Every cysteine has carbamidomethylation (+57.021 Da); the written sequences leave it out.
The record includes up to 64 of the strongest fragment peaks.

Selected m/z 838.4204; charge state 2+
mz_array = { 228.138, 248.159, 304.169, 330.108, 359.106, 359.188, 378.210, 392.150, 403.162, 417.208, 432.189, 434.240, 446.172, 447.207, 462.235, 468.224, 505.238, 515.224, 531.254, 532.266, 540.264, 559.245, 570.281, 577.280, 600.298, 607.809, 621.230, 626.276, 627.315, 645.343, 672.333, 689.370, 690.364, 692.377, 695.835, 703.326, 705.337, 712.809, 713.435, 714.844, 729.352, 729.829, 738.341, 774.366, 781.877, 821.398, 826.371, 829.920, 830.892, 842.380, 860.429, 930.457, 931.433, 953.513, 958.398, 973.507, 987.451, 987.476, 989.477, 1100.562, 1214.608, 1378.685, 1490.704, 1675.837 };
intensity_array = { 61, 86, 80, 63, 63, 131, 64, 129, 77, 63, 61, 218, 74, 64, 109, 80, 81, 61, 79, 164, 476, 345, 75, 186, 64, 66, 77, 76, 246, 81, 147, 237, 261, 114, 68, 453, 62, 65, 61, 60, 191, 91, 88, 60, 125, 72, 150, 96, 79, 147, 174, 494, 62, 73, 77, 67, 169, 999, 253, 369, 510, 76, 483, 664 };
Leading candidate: IANYNLGNLYYETK (99%)
Modifications: none
Chemical formula: C77H114N18O24
Matched intensity: 57%
Neutral mass: 1674.826 Da
Identified fragments:
248.159	y_2+
540.264	y_4+
703.326	y_5+
930.457	y_7+
987.476	y_8+
1100.562	y_9+
1214.608	y_10+
607.809	y_10++
781.877	y_13++
462.235	b_4+
689.370	b_6+
860.429	b_8+
973.507	b_9+
359.188	y_3-H2O+
559.245	b_5-NH3+
672.333	b_6-NH3+
729.352	b_7-NH3+
434.240	a_4+
829.920	prec-NH3++
1675.837	prec+
505.238	internal NYNL

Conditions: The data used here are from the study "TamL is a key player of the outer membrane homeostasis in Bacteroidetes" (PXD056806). This one is from Flavobacterium johnsoniae. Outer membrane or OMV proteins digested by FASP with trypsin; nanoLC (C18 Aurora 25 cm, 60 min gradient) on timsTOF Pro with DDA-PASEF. Recorded for this sample: medium: CYE medium. The protease used was trypsin. Which instrument? timsTOF Pro.